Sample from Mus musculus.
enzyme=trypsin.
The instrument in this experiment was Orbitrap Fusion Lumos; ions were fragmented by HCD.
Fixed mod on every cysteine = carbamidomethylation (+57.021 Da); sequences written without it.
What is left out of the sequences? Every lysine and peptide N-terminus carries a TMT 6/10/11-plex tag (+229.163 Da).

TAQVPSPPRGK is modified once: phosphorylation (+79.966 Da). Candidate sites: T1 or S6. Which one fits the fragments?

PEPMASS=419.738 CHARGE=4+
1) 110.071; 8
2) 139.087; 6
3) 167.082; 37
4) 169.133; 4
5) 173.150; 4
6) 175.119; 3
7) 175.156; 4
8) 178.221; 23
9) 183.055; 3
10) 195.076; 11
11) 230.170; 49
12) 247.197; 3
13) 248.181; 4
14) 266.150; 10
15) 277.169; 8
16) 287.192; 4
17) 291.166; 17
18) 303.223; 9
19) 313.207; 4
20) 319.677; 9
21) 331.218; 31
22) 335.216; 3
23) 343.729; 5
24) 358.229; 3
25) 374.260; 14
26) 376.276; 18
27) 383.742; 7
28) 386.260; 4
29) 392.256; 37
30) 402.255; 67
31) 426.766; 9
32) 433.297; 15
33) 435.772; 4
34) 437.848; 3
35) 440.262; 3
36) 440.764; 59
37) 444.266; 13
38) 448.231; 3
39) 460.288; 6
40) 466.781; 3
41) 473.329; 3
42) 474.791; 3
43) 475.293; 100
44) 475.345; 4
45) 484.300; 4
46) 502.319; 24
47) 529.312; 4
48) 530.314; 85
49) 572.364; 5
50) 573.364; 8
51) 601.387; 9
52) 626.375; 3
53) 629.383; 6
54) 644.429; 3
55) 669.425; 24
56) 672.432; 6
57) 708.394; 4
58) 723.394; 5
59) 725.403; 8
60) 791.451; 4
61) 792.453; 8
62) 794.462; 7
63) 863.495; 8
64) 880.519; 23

Checked against b1+ at 331.218, b2+ at 402.255 and b3+ at 530.314: S6 fits, no fit for T1. TAQVPS(+79.97)PPRGK, modified at S6.

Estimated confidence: firm
Assigned peaks: 230.170 intact tag, 303.223 a1+, 331.218 b1+, 335.216 y4-NH3++, 343.729 y4++, 374.260 a2+, 376.276 y1+, 383.742 y5-NH3++, 392.256 y5++, 402.255 b2+, 426.766 y6-H3PO4++, 433.297 y2+, 475.293 y7-H3PO4++, 502.319 a3+, 530.314 b3+, 601.387 a4+, 629.383 b4+, 669.425 y4-NH3+